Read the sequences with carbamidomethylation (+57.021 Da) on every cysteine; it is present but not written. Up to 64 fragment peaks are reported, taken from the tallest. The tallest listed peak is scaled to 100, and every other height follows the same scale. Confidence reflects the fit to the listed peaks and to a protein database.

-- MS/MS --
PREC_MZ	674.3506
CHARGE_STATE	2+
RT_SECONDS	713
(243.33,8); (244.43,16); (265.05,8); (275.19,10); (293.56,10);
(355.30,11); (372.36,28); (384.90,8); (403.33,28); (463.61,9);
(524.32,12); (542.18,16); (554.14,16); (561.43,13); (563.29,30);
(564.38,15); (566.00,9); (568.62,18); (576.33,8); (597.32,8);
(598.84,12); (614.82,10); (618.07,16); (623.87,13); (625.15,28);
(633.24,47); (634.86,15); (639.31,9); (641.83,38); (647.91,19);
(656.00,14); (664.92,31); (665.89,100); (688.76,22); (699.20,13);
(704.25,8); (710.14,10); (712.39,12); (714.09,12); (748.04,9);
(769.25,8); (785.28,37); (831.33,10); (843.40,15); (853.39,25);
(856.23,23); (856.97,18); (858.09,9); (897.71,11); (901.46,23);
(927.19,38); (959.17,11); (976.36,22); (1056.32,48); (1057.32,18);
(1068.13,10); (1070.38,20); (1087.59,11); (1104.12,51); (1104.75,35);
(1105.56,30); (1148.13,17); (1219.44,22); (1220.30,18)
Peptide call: KM[Dioxidation]EAASVVQQPK [0.90]
Modifications: dioxidation on M2; Calculated monoisotopic mass: 1346.6864 Da; Mass error: +0.2 ppm; Cleavages seen: 6 of 11; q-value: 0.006; From protein: PTS system mannose-specific EIIAB component (C8U37_10881, A0A2T5IL11); Taxon: Trichococcus patagoniensis; Observed mass: 1346.687 Da; Order not fixed by the main ion series: S6-Q9, Q10-K12
Explained peaks: 785.28 is y7, 856.23 is y8 +A, 927.19 is y9 +A, 1056.32 is y10 +E, 1219.44 is y11 +M[Dioxidation], 563.29 is b5, 976.36 is b9, 384.90 is y7-NH3^2+, 831.33 is b8-NH3, 664.92 is parent-H2O^2+, 1057.32 is y10 M+1, 1220.30 is y11 M+1

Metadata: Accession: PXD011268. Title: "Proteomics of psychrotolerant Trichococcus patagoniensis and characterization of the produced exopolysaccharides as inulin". Organism of origin: Trichococcus patagoniensis. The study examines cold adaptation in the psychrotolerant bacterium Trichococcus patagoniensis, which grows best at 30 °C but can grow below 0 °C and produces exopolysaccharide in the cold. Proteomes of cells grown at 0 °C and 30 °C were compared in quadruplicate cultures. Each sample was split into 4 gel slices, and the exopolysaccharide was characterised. Recorded for this sample: strain: DSM 18806T; material: cells; treatment: growth at 30 °C; extract: French press lysate, in-gel tryptic digest; fraction: gel slice c. Cleavage enzyme: trypsin. Measured on LTQ Orbitrap (CID). Fragment masses are of low resolution, good to about 0.5 m/z.